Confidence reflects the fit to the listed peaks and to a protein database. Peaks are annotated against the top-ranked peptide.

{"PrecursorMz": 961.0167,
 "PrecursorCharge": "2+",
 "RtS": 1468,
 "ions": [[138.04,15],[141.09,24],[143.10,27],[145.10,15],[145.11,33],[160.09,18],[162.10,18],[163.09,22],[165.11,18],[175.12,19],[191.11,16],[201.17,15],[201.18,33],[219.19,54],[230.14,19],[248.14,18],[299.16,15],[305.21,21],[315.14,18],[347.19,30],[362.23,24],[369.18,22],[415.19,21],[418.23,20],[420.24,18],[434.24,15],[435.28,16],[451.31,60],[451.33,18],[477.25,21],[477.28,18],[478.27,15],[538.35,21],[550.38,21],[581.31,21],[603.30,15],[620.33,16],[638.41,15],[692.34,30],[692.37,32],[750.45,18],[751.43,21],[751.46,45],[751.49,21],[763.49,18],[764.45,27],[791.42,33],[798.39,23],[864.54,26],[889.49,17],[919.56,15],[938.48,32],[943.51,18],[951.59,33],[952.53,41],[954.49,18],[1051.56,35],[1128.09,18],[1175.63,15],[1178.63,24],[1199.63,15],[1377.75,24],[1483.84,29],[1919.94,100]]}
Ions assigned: 538.35 is y2, 362.23 is b1, 791.42 is b5, 938.48 is b6, 1051.56 is b7, 952.53 is parent-17^2, 305.21 is intact tag
Possible identities:
- [iTRAQ8plex]-GDSQVFLFANSK[iTRAQ8plex]: strong
Precursor mass error: -19.7 ppm; Backbone bonds with an ion: 5 of 11; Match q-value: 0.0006; Organism: Arachis hypogaea; Precursor neutral mass: 1920.019 Da; Residues the ladder does not order: D2-V5, F8-N10, S11-K12

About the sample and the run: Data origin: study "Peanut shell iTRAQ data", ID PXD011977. Organism: Arachis hypogaea. The sample: run type: fraction series; material: shell; extract: high-pH reversed-phase peptide fraction; itraq channels: mixed treatment conditions. Proteolytic enzyme: trypsin. Mass spectrometer: TripleTOF 5600.